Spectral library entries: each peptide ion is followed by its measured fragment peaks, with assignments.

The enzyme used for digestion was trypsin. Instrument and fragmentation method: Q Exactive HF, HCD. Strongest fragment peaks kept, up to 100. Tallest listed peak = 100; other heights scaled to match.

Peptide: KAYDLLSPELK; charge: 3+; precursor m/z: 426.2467
102.056|13 [E immonium]
103.023|19
129.104|77 [y1-18]
130.087|20 [y1-17]
134.994|12
136.077|21 [Y immonium]
146.995|45
147.114|47 [y1]
150.989|4
155.120|4
157.099|22 [SP-28 internal]
167.083|5 [SP-18 internal]
172.145|4 [a2]
173.129|5 [LS-28 internal]
182.133|4 [b2-18]
183.114|6 [b2-17]
185.094|27 [SP internal]
192.017|15
197.167|18
199.110|26 [PE-28 internal]
200.141|8 [b2]
201.125|14 [LS internal]
207.114|8 [AY-28 internal]
207.591|22
210.027|30
227.105|71 [PE internal]
235.111|4 [AY internal]
242.188|7 [y2-18]
243.653|33 [y4(2+)]
260.199|87 [y2]
274.020|4
279.101|17 [YD internal]
285.231|6
287.168|8 [y5(2+)]
290.029|4
296.127|20 [SPE-18 internal]
303.431|8
307.000|18
308.009|6
313.343|4
314.137|74 [SPE internal]
340.190|27 [PEL internal]
345.195|8 [b3-18]
350.139|29 [AYD internal]
363.204|26 [b3]
365.996|8
371.231|24 [y3-18]
389.242|13 [y3]
392.187|6 [YDL internal]
399.226|13
408.024|5
432.229|33
434.226|5
460.223|16 [b4-18]
461.216|16
476.293|8
478.234|74 [b4]
486.297|93 [y4]
545.313|5
546.303|6
555.315|7 [y5-18]
563.326|20 [a5]
573.330|92 [y5]
591.319|100 [b5]
676.413|7 [a6]
686.407|16
704.401|16 [b6]
1045.220|4
1045.577|5
1045.828|5
Certainty: fairly high

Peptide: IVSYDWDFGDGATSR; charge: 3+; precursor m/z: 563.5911
120.081|54 [F immonium]
120.091|2
123.989|4
127.050|2
130.066|13
132.978|1
134.994|17
136.076|4 [Y immonium]
143.118|2
144.049|4
146.993|1
150.989|1
153.067|4
158.093|1 [y1-17]
159.092|12 [W immonium]
160.044|5
166.087|3
166.966|7
167.083|1
171.114|1
173.057|3
175.119|6 [y1]
176.020|4
178.054|16
179.038|3
184.041|8
185.039|100
185.166|21 [a2]
187.108|1
192.016|3
193.000|1
199.054|15
200.039|2
201.051|1
205.098|3
210.026|35
211.008|7
212.022|6
213.161|10 [b2]
218.017|5
223.108|14
228.136|5
231.026|9
233.021|1
235.108|4
244.093|1 [DGA internal]
245.125|1 [y2-17]
246.985|12
247.058|4
251.103|5
255.110|3
262.153|4 [y2]
263.105|1
264.989|1
267.146|3
274.120|4
279.099|1
282.183|3 [b3-18]
285.088|3
285.157|21
300.194|2 [b3]
302.113|6
303.433|3
310.026|1
319.026|3
325.035|29
346.173|1 [y3-17]
351.052|11
352.054|12
352.237|3
353.049|10
353.220|8
363.199|12 [y3]
366.131|10 [SYD internal]
370.247|4
401.979|1
417.143|5 [DWD internal]
434.238|5 [y4]
458.093|1
459.093|6
460.087|5
473.248|1 [y5-18]
491.259|29 [y5]
545.081|3
546.065|11
547.058|8
578.280|2 [b5]
580.209|1 [YDWD internal]
606.285|10 [y6]
645.300|4 [y7-18]
646.294|2
663.308|27 [y7]
667.235|3
697.765|1
792.364|1 [y8-18]
810.375|9 [y8]
879.393|1 [b7]
925.409|6 [y9]
1042.253|2
1226.524|1 [y11]
Certainty: high